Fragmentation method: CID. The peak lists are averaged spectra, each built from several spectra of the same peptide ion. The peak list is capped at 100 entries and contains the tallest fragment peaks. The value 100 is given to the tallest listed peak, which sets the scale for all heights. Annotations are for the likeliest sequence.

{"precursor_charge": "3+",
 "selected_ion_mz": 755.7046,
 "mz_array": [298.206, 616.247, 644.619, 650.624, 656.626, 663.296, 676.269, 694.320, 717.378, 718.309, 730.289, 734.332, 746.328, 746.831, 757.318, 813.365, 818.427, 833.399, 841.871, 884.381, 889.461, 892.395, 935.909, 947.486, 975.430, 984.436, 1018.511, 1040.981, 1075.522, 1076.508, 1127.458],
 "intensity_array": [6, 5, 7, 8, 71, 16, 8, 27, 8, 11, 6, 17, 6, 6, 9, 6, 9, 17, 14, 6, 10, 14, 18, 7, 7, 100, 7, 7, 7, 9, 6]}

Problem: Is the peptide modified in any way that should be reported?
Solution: No, nothing to report.

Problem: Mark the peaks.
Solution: 717.378 y6; 818.427 y7; 889.461 y8; 1018.511 y9; 1075.522 y10; 734.332 y13++; 813.365 y15++; 841.871 y16++; 892.395 y17++; 935.909 y18++; 984.436 y19++; 656.626 y19+++; 1040.981 y20++; 694.320 y20+++; 1076.508 y21++; 298.206 b3; 975.430 y19-H2O++

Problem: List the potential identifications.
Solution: LALPSTGGTDNYGEATSERPTK
Conf.: 99%